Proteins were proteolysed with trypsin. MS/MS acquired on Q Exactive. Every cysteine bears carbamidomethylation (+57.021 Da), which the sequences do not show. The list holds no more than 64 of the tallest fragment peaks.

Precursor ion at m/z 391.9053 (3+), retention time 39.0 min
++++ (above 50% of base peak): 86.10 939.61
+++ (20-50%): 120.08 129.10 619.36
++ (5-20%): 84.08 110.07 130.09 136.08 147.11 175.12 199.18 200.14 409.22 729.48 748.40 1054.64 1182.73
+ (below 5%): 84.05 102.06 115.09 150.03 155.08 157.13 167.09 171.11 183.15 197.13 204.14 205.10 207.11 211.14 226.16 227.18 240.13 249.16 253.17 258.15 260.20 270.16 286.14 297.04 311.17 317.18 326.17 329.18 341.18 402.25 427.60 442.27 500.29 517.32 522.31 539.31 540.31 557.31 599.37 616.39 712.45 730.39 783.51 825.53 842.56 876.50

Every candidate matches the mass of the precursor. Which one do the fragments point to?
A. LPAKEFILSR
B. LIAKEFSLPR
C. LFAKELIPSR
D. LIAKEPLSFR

D - LIAKEPLSFR. Ion matches (b and y): 4 for A, 6 for B, 2 for C and 8 for D.

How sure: 99%
Interpreted peaks:
84.05 → immonium E-H2O
84.08 → immonium K-NH3
86.10 → immonium L/I
102.06 → immonium E
120.08 → immonium F
175.12 → y1
183.15 → int PL-CO
199.18 → a2
200.14 → int AK
211.14 → int PL
227.18 → b2
240.13 → int KE-H2O
258.15 → int KE
311.17 → int AKE-H2O
329.18 → int AKE
409.22 → y3
500.29 → b9++
522.31 → y4
619.36 → y5
730.39 → y6-H2O
748.40 → y6
876.50 → y7